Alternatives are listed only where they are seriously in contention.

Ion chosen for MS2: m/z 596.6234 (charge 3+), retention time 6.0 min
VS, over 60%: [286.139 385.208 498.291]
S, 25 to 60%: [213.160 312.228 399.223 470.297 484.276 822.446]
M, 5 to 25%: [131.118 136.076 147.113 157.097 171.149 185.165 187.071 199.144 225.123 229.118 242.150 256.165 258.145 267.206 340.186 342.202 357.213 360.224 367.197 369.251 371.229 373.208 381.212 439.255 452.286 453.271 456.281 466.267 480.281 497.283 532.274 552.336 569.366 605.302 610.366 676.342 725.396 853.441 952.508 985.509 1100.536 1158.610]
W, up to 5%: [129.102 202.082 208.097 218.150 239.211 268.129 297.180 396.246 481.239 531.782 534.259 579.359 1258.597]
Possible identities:
1. IQNSSGTDYPDIHAAAK - 99%
PTMs: none | Molecular formula: C76H118N22O28 | Theoretical neutral mass: 1786.8486 Da | Error: -0.1 ppm | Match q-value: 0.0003 | Residues the ladder does not order: I1-Q2, N3-S5, G6-T7
Explained peaks: 129.102 -> y1-H2O+, 136.076 -> immonium Y, 147.113 -> y1+, 218.150 -> y2+, 225.123 -> b2-NH3+, 242.150 -> b2+, 360.224 -> y4+, 497.283 -> y5+, 610.366 -> y6+, 725.396 -> y7+, 822.446 -> y8+, 985.509 -> y9+, 1100.536 -> y10+, 1258.597 -> y12+

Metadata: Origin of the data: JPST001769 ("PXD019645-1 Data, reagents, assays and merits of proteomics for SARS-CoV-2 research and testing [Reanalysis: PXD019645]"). The protease used was trypsin. Analysis was carried out on Orbitrap Fusion Lumos.